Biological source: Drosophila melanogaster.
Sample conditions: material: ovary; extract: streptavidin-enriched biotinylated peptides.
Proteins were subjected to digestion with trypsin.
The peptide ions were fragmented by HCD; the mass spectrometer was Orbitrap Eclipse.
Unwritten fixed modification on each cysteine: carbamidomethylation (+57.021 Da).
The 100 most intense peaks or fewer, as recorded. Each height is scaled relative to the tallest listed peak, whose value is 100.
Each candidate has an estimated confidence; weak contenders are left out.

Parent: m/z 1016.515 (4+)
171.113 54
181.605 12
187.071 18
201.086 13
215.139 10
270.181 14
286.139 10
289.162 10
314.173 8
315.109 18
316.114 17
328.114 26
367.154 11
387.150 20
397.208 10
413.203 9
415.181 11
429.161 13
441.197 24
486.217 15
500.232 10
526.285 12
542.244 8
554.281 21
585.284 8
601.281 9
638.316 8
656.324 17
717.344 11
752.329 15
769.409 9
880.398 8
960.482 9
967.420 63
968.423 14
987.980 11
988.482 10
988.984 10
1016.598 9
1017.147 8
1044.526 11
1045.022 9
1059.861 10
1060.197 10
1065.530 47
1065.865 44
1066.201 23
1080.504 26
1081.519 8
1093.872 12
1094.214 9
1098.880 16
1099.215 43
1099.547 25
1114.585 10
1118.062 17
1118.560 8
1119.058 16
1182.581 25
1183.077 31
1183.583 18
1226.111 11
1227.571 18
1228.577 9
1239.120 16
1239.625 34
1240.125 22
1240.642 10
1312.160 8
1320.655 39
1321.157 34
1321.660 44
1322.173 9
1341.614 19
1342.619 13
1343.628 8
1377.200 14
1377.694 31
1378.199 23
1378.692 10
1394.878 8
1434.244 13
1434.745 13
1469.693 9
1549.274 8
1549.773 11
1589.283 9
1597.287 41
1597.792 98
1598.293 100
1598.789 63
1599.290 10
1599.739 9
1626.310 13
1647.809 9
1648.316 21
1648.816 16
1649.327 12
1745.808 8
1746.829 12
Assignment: AVVGEEALTPDDLLYLEFLTKFEKNFISQGNYENR - almost certain
Theoretical neutral mass: 4062.0262 Da; Matched intensity: 73%; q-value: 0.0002; Protein's organism: Drosophila melanogaster; Observed mass: 4062.031 Da
Peak identities: 289.16: y2; 752.33: y6; 880.40: y7; 967.42: y8; 1080.50: y9; 1227.57: y10; 1341.61: y11; 1469.69: y12; 1745.81: y14; 987.98: y16^2; 1044.53: y17^2; 1118.06: y18^2; 1182.58: y19^2; 1239.12: y20^2; 1320.66: y21^2; 1377.20: y22^2; 1597.29: y26^2; 1647.81: y27^2; 1098.88: y27^3; 171.11: b2; 270.18: b3; 585.28: b6; 656.32: b7; 769.41: b8; 638.32: b7-H2O; 286.14: int VGE; 314.17: int EAL; 316.11: int GEE; 328.11: int PDD; 387.15: int GEEA; 415.18: int VGEE; 429.16: int TPDD; 441.20: int PDDL; 554.28: int PDDLL; 717.34: int PDDLLY; 968.42: y8+i; 988.48: y16^2+i; 988.98: y16^2+2i; 1045.02: y17^2+i; 1099.22: y27^3+i; 1099.55: y27^3+2i; 1118.56: y18^2+i; 1119.06: y18^2+2i; 1183.08: y19^2+i; 1183.58: y19^2+2i; 1228.58: y10+i; 1239.63: y20^2+i; 1240.13: y20^2+2i; 1321.16: y21^2+i; 1321.66: y21^2+2i; 1342.62: y11+i; 1343.63: y11+2i; 1377.69: y22^2+i; 1378.20: y22^2+2i; 1378.69: y22^2+3i; 1597.79: y26^2+i; 1598.29: y26^2+2i; 1598.79: y26^2+3i; 1648.32: y27^2+i; 1648.82: y27^2+2i; 1649.33: y27^2+3i